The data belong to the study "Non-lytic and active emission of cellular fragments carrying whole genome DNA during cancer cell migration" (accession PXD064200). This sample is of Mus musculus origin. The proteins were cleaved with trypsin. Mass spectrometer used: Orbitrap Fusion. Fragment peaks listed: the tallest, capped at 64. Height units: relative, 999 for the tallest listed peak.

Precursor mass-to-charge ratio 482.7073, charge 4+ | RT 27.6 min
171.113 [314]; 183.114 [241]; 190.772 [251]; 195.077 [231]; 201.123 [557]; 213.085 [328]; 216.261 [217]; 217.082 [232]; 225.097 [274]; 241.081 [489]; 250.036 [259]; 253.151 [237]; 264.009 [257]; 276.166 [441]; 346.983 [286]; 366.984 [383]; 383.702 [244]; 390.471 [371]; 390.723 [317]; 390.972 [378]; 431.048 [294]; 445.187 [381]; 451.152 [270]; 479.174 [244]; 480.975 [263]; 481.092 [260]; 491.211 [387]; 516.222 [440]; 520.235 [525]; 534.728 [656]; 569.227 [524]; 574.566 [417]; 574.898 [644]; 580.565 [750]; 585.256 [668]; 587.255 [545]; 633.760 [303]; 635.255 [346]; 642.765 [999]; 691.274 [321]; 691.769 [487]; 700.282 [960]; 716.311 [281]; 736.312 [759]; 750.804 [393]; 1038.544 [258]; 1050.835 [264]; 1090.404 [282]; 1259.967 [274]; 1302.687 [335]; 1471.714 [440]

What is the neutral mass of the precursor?
Computed: 1926.800 Da. Method: (m/z − 1.00728) × 4.

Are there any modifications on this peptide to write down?
Yep: carboxymethylation on C15.

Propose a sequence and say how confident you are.
AVQETDDTSHQEAAC(+58.01)HK
Assignment confidence: 99%

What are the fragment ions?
{"b2": 171.113, "y3": 445.187, "y8^2": 491.211, "y4": 516.222, "y9^2": 534.728, "y10^2": 585.256, "y5": 587.255, "y11-H2O^2": 633.760, "y11^2": 642.765, "y12-H2O^2": 691.274, "y12-NH3^2": 691.769, "y12^2": 700.282, "y6": 716.311, "y13^2": 750.804}

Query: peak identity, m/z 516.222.
Assignment for m/z 516.222: y4, i.e. the last 4 residues (ACHK), charge 1+.

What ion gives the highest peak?
m/z 642.765 is identified as y11^2, representing the last 11 residues (DTSHQEAACHK), charge 2+.

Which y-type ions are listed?
y3, y4, y5, y6, y8, y9, y10, y11, y12 and y13.